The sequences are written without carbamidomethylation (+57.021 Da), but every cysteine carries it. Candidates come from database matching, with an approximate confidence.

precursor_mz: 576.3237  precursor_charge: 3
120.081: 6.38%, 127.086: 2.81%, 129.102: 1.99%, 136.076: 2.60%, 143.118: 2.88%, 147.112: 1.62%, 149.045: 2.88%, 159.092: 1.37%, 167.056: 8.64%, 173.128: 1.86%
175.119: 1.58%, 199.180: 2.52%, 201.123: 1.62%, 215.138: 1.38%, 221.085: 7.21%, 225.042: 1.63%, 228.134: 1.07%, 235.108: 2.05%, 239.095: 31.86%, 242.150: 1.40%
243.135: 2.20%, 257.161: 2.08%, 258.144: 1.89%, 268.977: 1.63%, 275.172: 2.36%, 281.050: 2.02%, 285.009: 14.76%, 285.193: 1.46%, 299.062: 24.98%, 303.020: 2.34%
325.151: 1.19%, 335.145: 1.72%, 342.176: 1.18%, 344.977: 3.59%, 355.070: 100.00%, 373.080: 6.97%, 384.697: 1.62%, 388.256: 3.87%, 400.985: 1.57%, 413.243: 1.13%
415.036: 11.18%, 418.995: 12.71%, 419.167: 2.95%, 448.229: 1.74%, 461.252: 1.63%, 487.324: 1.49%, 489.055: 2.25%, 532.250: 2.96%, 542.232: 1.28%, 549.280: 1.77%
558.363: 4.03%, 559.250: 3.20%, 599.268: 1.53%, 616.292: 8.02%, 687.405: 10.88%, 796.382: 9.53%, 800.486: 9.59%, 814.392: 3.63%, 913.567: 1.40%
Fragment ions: 687.405 [y6], 800.486 [y7], 796.382 [b7-H2O], 616.292 [b5], 558.363 [y5], 388.256 [y3], 814.392 [b7], 275.172 [y2], 257.161 [y2-H2O], 129.102 [a1], 258.144 [y2-NH3], 147.112 [y1], 599.268 [b5-NH3], 487.324 [y4], 285.193 [b2], 913.567 [y8]
Proposed sequence: [+43.0058]-LKDTDPTILEAVLQK
Conf.: 0.45
Alternative assignments: LK[+43.0058]DTDPTILEAVLQK (confidence 0.45)
Same sequence; the site is what is uncertain.
Taxon: Pseudomonas aeruginosa

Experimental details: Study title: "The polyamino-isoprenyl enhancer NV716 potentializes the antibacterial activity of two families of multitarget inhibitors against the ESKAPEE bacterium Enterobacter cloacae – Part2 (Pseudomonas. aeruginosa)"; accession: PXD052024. The sample material stems from Pseudomonas aeruginosa BWHPSA046. Target proteins of the cyclophostin/cyclipostin analog inhibitor probe CyC32yne were captured from a total lysate of Pseudomonas aeruginosa PAO1 by click-chemistry activity-based protein profiling. Probe-treated lysate was compared with a DMSO control lysate by label-free proteomics. Cleaved with trypsin. Spectrometer: Q Exactive Plus. Processing: isotope clusters collapsed and converted to charge 1; other peaks left as measured.